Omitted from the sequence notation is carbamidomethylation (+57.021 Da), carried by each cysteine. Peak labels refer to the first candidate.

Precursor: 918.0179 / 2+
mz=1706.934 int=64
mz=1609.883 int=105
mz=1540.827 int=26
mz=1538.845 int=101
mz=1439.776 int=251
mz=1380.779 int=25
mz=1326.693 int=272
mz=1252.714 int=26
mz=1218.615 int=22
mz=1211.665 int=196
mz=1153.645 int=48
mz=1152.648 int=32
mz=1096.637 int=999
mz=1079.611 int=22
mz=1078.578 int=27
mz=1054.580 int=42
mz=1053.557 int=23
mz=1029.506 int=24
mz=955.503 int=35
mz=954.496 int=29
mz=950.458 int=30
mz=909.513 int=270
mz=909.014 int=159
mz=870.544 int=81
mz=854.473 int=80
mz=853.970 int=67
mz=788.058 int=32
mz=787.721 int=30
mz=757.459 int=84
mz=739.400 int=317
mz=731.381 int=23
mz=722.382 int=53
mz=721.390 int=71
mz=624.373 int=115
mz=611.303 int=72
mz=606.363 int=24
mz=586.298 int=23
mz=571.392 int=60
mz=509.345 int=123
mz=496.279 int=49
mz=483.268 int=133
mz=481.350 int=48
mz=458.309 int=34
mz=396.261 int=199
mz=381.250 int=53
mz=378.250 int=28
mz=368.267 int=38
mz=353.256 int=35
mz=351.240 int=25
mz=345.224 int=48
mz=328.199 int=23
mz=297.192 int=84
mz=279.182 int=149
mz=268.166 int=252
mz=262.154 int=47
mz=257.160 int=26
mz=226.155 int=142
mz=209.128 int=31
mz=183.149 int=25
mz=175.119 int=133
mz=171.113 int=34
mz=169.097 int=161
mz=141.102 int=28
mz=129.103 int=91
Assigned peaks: y10 = 1096.637 | b7 = 739.400 | y12 = 1326.693 | p-NH3++ = 909.513 | int PAV = 268.166 | y13 = 1439.776 | b4 = 396.261 | y11 = 1211.665 | int PA = 169.097 | p-H2O++ = 909.014 | b3-H2O = 279.182 | b2 = 226.155 | y1 = 175.119 | b5 = 509.345 | b6 = 624.373 | y15 = 1609.883 | y14 = 1538.845 | b3 = 297.192 | y7 = 757.459 | y8 = 870.544 | y16++ isotope = 854.473 | int PAVIDD = 611.303 | b7-H2O = 721.390 | y16++ = 853.970 | y16 = 1706.934 | y5 = 571.392 | int PAVI = 381.250 | int PAVID = 496.279 | a5 = 481.350 | y3 = 345.224 | a4 = 368.267 | int AV = 171.113 | y4 = 458.309 | b2-NH3 = 209.128 | b4-H2O = 378.250 | int PA-CO = 141.102 | b10 = 1078.578 | y2-NH3 = 257.160 | b6-H2O = 606.363 | y3-NH3 = 328.199 | y10-NH3 = 1079.611
Leading candidate: KPAVIDDPELGEIIAVR
Reliability: 99%
Other contenders: nothing close
PTMs: none | Calculated mass: 1834.0200 Da | Precursor mass error: +0.7 ppm | Cleavages seen: 13 of 16 | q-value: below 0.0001 | Observed mass: 1834.021 Da | Stretches of unproven order: P8-E9, G11-E12, A15-V16

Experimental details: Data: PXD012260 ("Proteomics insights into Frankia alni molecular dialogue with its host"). The sample under study is from Frankia alni ACN14a. Proteomic profiling of the nitrogen-fixing actinobacterium Frankia alni ACN14a to define proteins involved in its molecular dialogue with its actinorhizal plant host. Experimental condition: strain: ACN14a. Cleaved with trypsin. The mass spectrometer used for acquisition was Q Exactive.